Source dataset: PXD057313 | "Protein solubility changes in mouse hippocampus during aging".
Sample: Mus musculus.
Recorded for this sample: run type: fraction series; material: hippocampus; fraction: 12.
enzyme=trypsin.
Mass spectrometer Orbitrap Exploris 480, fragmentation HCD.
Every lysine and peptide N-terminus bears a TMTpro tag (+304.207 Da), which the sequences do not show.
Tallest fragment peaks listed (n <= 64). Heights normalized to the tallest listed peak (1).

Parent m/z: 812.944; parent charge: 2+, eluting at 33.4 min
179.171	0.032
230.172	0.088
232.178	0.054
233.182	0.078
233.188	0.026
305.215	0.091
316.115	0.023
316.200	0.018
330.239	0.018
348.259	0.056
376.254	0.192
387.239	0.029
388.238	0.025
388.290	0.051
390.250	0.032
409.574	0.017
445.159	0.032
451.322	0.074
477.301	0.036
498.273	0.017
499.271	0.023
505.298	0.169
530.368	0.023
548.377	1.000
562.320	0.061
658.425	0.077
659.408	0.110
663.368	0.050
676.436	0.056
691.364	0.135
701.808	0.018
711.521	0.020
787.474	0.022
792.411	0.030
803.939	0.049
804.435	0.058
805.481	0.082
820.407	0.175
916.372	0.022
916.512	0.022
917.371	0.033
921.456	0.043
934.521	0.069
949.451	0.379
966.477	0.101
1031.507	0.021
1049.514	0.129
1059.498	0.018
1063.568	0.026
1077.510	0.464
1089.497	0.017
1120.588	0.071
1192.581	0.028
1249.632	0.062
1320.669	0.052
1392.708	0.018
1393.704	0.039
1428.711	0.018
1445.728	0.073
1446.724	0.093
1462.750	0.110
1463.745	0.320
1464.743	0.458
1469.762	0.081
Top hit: AEGEEEQPK (99%)
Modified residues: only the fixed ones | Formula: C57[13C]14H115N13[15N]4O25 | Calculated monoisotopic mass: 1623.8601 Da | Cleavages seen: 8 of 8 | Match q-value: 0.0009 | Neutral mass: 1623.873 Da
Marked peaks: 305.215 = intact tag | 316.115 = EGE internal | 348.259 = a1 | 376.254 = b1 | 445.159 = EGEE internal | 451.322 = y1 | 477.301 = a2 | 505.298 = b2 | 530.368 = y2-H2O | 548.377 = y2 | 562.320 = b3 | 658.425 = y3-H2O | 659.408 = y3-NH3 | 663.368 = a4 | 676.436 = y3 | 691.364 = b4 | 787.474 = y4-H2O | 792.411 = a5 | 803.939 = precursor-H2O^2 | 804.435 = precursor-NH3^2 | 805.481 = y4 | 820.407 = b5 | 916.512 = y5-H2O | 921.456 = a6 | 934.521 = y5 | 949.451 = b6 | 1049.514 = a7 | 1059.498 = b7-H2O | 1063.568 = y6 | 1077.510 = b7 | 1120.588 = y7 | 1249.632 = y8